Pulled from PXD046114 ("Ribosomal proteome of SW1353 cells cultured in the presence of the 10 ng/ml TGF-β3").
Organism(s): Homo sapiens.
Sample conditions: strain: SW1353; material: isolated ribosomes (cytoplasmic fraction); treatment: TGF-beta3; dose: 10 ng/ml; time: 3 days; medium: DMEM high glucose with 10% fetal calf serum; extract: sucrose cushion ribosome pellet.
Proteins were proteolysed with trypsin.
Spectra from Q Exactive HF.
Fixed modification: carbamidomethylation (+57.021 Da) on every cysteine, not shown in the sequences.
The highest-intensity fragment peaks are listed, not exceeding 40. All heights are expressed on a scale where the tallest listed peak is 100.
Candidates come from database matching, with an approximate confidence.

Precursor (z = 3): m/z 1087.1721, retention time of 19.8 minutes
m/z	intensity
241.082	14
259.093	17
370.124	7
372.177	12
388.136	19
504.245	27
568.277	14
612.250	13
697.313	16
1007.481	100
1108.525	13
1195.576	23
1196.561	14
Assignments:
568.277,y5
697.313,y6 +E
1007.481,y10
504.245,y10(2+)
1108.525,y11 +T
1195.576,y12 +S
259.093,b2 +EE
388.136,b3 +E
241.082,b2-H2O
370.124,b3-H2O
612.250,b5-H2O
372.177,internal EEI
Sequence: EEEIEELDTLLSNFCELSTPGGVENSYGK - 0.90
PTMs: only the fixed ones; Elemental formula: C139H215N33O55S; Precursor error: +5.6 ppm; Explained intensity: 95%; Backbone bonds with an ion: 7 of 28; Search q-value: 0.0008; Observed mass: 3258.494 Da